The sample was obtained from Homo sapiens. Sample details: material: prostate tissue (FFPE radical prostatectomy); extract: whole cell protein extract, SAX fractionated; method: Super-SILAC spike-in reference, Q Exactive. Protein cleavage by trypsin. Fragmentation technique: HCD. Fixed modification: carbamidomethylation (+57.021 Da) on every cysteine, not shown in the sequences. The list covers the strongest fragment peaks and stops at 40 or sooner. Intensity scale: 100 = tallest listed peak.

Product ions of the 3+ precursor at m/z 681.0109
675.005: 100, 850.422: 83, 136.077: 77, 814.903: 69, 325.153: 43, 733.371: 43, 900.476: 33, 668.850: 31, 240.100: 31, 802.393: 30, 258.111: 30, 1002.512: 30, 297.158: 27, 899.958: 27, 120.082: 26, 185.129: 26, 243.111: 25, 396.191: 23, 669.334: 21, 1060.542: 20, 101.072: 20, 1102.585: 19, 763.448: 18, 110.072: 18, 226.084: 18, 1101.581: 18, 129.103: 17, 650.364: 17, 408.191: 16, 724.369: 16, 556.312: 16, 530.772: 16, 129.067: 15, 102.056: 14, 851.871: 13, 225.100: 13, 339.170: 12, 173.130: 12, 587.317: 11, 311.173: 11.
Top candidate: QNVAYQYLCRLEEAKR (probable, 90%)
Formula: C88H141N27O27S
Monoisotopic mass: 2040.0211 Da
Intensity explained: 43%
Organism: Homo sapiens
Order taken from the database: Q1-N2, Y7-R16
Identified fragments:
parent-H2O^3 675.005
y13^2 850.422
imm. Y 136.077
y12^2 814.903
y11^2 733.371
y14^2 899.958
y10^2 669.334
a1 101.072
b2-NH3 226.084
y11-H2O^2 724.369